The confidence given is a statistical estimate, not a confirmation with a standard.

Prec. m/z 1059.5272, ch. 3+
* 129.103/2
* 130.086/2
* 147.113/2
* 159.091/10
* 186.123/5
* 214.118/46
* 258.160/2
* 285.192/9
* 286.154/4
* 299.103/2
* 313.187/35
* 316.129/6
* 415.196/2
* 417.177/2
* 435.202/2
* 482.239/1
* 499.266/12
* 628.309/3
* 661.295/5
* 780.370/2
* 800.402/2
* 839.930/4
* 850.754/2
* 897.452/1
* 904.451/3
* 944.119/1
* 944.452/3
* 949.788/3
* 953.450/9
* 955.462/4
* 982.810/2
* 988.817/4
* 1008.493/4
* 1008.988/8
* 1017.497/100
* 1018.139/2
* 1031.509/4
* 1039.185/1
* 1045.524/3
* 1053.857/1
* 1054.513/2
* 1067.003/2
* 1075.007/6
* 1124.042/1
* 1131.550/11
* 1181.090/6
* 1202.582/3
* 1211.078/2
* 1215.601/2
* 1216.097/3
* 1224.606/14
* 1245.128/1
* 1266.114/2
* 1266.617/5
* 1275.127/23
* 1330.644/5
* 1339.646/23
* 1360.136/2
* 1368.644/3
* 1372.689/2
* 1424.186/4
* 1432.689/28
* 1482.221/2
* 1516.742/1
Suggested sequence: (+43.01)-GLVWETSVLDPEEGIRFRGMSIPEC(+57.02)QK
Match confidence: very likely, 85%
Alternatives: anything else - long shot, 15%
Mods: carbamylation on the N-terminus and carbamidomethylation on C25
Elemental formula: C138H218N38O44S2
Monoisotopic mass: 3175.5431 Da
Error: +5.3 ppm
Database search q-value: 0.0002
Organism: Trichoplusia ni
Neutral mass: 3175.560 Da
Order not shown by the fragments: G1-L2, P11-E12, G14-I22, P23-E24, C25-Q26
Fragment matches: 147.113 y1; 435.202 y3; 661.295 y5; 839.930 y14^2; 904.451 y15^2; 1017.497 y17^2; 1075.007 y18^2; 1131.550 y19^2; 1181.090 y20^2; 1224.606 y21^2; 1275.127 y22^2; 1339.646 y23^2; 1432.689 y24^2; 955.462 y24^3; 1482.221 y25^2; 214.118 b2; 313.187 b3; 499.266 b4; 628.309 b5; 129.103 y1-H2O; 130.086 y1-NH3; 1008.493 y17-H2O^2; 1008.988 y17-NH3^2; 1215.601 y21-H2O^2; 1216.097 y21-NH3^2; 1266.114 y22-H2O^2; 1266.617 y22-NH3^2; 1330.644 y23-H2O^2; 1424.186 y24-NH3^2; 897.452 b8-H2O; 186.123 a2; 285.192 a3; 258.160 VW-CO internal; 286.154 VW internal; 316.129 WE internal; 415.196 VWE internal; 417.177 WET internal; 159.091 Imm-W

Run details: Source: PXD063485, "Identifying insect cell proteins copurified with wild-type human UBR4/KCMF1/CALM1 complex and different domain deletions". The sample was sourced from Trichoplusia ni. Digestion protease: trypsin. Recorded with HCD fragmentation (instrument: Orbitrap Exploris 480).